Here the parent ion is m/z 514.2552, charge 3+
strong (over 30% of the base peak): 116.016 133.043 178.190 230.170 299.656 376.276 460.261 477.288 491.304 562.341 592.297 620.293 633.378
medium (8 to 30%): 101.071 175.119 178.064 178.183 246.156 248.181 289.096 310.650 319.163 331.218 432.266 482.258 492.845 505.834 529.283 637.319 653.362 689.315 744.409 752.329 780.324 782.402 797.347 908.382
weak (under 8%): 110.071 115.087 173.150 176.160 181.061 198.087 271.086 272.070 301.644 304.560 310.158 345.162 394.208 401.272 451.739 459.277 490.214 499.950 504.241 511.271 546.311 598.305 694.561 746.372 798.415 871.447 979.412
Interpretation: (+229.16)-TEC(+57.02)C(+57.02)QAADK(+229.16)
Probability correct: 99%
Other contenders: nothing close
Formula: C56[13C]8H107N15[15N]2O22S2
Calculated monoisotopic mass: 1539.7427 Da
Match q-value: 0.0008
Protein match: Albumin (ALB, P02768)
Taxon: Homo sapiens
Observed mass: 1539.744 Da
Termini: one end was not made by the enzyme
Residues the ladder does not order: none
Matched peaks: 101.071 is imm. Q, 133.043 is imm. C(cam), 230.170 is whole tag, 246.156 is y2^2+, 289.096 is int. C(+57.02)Q, 331.218 is b1, 376.276 is y1, 432.266 is a2, 460.261 is b2, 491.304 is y2, 562.341 is y3, 592.297 is a3, 620.293 is b3, 633.378 is y4, 744.409 is y5-NH3, 752.329 is a4, 780.324 is b4, 908.382 is b5, 979.412 is b6

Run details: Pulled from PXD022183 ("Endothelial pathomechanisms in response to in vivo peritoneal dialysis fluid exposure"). Sample organism: Homo sapiens. The protein sample was treated with trypsin for digestion. The fragmentation method was HCD, and the measurements were made on Q Exactive.